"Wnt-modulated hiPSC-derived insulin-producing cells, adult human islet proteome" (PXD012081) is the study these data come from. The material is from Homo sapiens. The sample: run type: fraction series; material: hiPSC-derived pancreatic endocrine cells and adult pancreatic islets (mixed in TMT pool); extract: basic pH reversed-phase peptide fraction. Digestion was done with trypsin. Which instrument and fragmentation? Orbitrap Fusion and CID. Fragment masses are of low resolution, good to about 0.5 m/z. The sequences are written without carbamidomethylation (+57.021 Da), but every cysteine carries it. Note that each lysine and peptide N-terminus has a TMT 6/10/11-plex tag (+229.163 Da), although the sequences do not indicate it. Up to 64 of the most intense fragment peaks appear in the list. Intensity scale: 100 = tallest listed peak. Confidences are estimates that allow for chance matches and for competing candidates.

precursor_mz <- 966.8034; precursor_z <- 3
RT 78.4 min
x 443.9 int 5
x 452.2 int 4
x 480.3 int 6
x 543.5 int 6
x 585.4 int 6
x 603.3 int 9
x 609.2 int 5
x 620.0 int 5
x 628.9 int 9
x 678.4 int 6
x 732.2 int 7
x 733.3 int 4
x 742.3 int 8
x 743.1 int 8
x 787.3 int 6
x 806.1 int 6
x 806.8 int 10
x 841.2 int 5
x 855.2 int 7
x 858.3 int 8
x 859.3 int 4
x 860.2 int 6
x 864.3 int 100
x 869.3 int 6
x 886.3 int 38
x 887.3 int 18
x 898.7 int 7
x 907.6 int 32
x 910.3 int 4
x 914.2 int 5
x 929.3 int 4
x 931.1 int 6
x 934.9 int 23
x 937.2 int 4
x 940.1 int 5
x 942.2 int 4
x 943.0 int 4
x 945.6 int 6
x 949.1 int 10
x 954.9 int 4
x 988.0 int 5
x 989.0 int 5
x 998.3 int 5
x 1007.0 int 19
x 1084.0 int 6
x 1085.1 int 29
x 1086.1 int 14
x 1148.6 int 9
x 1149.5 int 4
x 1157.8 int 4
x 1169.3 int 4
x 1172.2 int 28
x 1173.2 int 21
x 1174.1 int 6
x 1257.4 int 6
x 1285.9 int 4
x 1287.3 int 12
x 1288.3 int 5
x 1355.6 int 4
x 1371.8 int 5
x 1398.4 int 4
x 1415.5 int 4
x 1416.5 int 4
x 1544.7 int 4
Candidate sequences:
1. RCQLVPWSVQQDSPGAQEGCGPGR - 99%
Modifications: only the fixed ones
Calculated mass: 2897.3864 Da
Protein: Thrombospondin type-1 domain-containing protein 7A (THSD7A, Q9UPZ6)
Position in protein: 842-865
Taxon: Homo sapiens
Order taken from the database: R1-L4, P6-S8, P14-G15, G19-R24
Fragment assignments: y6 603.3 | y7 732.2 | y8 860.2 | y9 931.1 | y11 1085.1 | y12 1172.2 | y13 1287.3 | y14 1415.5 | y19 2+ 1007.0 | b4 787.3 | b5 886.3 | b8 2+ 628.9 | b9 1355.6 | b10 2+ 742.3 | b11 2+ 806.8 | b12 2+ 864.3 | b13 2+ 907.6 | b17 2+ 1084.0 | b18 2+ 1148.6 | y9-NH3 914.2 | y18-H2O 2+ 949.1 | b5-NH3 869.3 | a5 858.3 | y7 M+1 733.3 | b5 M+1 887.3 | y11 M+1 1086.1 | y12 M+1 1173.2 | y13 M+1 1288.3 | y14 M+1 1416.5